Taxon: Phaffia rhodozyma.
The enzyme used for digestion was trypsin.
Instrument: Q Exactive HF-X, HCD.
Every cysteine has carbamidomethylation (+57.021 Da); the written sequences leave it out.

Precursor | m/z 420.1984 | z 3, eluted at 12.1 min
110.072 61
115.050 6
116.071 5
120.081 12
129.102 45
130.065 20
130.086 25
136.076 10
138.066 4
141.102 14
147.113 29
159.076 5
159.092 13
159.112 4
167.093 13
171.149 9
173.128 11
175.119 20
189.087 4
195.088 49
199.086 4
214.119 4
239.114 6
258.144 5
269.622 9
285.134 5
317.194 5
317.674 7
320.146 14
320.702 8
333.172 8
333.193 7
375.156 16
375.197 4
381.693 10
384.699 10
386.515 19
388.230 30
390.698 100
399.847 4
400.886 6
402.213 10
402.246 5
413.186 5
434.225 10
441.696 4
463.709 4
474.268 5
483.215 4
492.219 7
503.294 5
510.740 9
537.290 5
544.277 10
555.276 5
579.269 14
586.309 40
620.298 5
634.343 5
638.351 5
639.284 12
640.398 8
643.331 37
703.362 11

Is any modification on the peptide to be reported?
Modifications to report: none.

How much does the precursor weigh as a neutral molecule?
1257.573 Da = 3 × (m/z − 1.00728).

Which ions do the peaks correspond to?
  147.113 y1+ +K
  167.093 y3++ +GE
  434.225 y4+ +T
  620.298 y5+ +W
  510.740 y8++ +RED
  579.269 y9++ +H
  386.515 y9+++
  239.114 b2+ +TH
  639.284 b5+ +RED
  320.146 b5++
  413.186 b6++ +W
  463.709 b7++ +T
  492.219 b8++ +G
  129.102 y1-H2O+
  130.086 y1-NH3+
  258.144 y2-H2O+
  483.215 b8-H2O++
  110.072 immonium H
  159.092 immonium W

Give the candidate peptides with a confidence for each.
THREDWTGEK 99%